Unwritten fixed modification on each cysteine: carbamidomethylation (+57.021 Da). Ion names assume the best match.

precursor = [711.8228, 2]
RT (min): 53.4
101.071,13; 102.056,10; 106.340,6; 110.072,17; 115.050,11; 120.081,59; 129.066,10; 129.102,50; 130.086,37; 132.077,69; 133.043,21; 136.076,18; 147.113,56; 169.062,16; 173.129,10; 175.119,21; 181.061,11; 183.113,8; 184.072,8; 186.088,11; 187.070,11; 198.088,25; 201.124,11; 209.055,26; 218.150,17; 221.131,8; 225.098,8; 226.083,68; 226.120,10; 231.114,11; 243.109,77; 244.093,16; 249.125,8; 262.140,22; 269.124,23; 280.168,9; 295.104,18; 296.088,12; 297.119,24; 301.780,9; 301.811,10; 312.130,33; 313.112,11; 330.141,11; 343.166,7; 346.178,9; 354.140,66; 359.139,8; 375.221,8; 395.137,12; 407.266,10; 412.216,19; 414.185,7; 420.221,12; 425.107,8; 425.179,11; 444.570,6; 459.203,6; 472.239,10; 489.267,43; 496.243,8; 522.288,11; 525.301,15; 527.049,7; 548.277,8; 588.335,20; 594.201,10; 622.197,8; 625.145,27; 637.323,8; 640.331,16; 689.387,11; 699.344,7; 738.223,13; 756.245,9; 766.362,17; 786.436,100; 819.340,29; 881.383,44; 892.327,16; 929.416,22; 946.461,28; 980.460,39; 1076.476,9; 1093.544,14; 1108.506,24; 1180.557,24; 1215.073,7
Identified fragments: y1 +K 147.113; y3 +FI 407.266; y4 +D 522.288; y5 +D 637.323; y6 +E 766.362; y7 +D 881.383; y8 +V 980.460; y10 +GA 1108.506; b2 +EG 187.070; b3 +G 244.093; y1-H2O 129.102; y1-NH3 130.086; b2-H2O 169.062; b3-H2O 226.083; b4-H2O 297.119; b5-H2O 354.140; b6-H2O 425.179; a1 102.056; int GGA 186.088; imm. F 120.081
Possible peptides:
* EGGAGAVDEDDFIK: secure
Chemical formula: C60H91N15O25 | Calculated mass: 1421.6311 Da | Intensity explained: 34% | Cleavages seen: 10 of 13 | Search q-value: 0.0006 | Observed mass: 1421.631 Da | Residues the ladder does not order: E1-G2, G5-A6, F12-I13
Likely interfering peptide: NQSFCPTVNLDK (2+), giving b2 243.109; y2 262.140; b3 330.141; y3 375.221; y4 489.267; y5 588.335; y6 689.387; y7 786.436; y8 946.461

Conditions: The study covers Bos taurus and Mus musculus. Experimental condition: material: retina serial section; section number: 6. The sample was digested using trypsin. Mass spectrometer Q Exactive HF, fragmentation HCD.